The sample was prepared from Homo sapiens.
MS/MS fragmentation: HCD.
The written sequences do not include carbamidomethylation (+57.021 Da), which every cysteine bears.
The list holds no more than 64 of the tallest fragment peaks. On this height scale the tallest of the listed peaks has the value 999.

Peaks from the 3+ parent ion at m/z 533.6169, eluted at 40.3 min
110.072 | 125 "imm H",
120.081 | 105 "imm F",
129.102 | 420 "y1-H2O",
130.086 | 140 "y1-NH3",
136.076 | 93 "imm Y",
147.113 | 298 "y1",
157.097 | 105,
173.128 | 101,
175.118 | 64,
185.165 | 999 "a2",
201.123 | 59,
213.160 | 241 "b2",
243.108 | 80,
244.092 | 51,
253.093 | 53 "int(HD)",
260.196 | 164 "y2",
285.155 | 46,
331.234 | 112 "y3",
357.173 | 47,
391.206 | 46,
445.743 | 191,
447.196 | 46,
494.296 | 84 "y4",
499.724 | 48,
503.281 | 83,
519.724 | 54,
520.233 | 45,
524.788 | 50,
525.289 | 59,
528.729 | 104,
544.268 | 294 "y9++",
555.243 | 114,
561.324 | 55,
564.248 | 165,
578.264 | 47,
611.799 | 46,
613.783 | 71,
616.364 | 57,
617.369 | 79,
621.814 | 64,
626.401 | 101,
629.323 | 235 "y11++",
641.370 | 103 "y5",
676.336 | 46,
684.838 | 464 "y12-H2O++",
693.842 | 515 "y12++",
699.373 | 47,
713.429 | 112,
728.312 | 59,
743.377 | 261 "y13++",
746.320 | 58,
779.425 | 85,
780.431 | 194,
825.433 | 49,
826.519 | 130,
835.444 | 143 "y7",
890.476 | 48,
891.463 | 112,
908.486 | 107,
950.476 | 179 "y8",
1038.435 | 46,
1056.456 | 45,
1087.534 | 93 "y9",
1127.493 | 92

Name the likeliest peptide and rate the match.
LVEGLHDGHFYALK (confident, 99%)

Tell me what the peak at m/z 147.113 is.
Identity of m/z 147.113: y1 - the last residue (K), charge 1+.

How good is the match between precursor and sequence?
The m/z calculates to 533.6157, so the error is +2.2 ppm.

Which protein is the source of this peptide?
Serine/threonine-protein kinase 16 (STK16, O75716), residues 36 to 49.

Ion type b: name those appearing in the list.
b2.